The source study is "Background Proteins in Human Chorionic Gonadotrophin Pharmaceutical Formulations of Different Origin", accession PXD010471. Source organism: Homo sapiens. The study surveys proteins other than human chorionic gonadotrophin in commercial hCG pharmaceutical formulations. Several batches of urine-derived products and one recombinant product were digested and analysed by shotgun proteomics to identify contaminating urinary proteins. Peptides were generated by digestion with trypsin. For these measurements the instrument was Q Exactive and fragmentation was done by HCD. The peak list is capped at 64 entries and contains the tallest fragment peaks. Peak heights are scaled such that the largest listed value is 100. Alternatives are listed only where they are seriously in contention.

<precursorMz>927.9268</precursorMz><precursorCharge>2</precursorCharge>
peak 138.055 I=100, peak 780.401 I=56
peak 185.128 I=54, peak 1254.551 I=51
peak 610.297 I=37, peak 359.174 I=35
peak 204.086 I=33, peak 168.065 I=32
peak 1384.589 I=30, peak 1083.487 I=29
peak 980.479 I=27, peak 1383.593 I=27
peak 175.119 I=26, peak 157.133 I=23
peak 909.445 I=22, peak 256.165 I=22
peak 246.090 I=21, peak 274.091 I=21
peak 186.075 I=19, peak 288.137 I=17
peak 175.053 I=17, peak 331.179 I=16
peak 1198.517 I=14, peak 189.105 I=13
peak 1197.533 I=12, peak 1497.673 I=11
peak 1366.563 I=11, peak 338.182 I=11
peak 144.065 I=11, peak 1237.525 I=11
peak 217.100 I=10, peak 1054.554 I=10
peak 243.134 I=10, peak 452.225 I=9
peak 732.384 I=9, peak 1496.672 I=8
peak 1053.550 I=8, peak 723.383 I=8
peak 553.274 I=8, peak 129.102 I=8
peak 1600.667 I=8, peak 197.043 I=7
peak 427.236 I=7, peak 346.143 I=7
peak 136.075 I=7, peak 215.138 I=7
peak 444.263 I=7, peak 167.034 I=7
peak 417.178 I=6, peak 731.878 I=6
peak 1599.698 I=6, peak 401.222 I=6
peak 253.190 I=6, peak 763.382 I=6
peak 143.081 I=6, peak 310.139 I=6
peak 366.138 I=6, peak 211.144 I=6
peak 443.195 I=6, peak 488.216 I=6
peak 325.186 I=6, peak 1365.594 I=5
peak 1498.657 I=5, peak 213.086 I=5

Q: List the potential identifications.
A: LAACLEGNCAEGLGTNYR
Estimated confidence: 99%

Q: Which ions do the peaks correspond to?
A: 136.075 [imm(Y)], 143.081 [int. AA], 157.133 [a2], 175.053 [int. AC], 175.119 [y1], 185.128 [b2], 189.105 [int. CL-CO], 215.138 [int. LE-CO], 217.100 [int. CL], 243.134 [int. LE], 246.090 [int. AAC], 256.165 [b3], 288.137 [int. ACL], 331.179 [a4], 338.182 [y2], 346.143 [int. CLE], 359.174 [b4], 417.178 [int. ACLE], 452.225 [y3], 553.274 [y4], 610.297 [y5], 723.383 [y6], 763.382 [y7-NH3], 780.401 [y7], 909.445 [y8], 980.479 [y9], 1083.487 [y10], 1197.533 [y11], 1237.525 [y12-NH3], 1254.551 [y12], 1365.594 [y13-H2O], 1366.563 [y13-NH3], 1383.593 [y13], 1384.589 [y13 isotope], 1496.672 [y14], 1497.673 [y14 isotope], 1599.698 [y15]

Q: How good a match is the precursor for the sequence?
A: Referenced to the computed m/z of 927.9273, the error is -0.5 ppm.